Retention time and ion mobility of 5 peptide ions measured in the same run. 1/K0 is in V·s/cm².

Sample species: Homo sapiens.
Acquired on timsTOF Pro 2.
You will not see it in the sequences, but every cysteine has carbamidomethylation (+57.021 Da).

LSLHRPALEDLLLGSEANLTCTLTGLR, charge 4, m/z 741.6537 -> 1/K0 1.033, RT 48.8 min
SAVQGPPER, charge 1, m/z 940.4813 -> 1/K0 1.210, RT 9.8 min
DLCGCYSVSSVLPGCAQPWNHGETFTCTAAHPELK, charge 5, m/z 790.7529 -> 1/K0 1.151, RT 36.5 min
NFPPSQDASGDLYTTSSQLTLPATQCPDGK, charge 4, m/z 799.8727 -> 1/K0 1.083, RT 33.6 min
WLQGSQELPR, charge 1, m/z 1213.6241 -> 1/K0 1.238, RT 23.6 min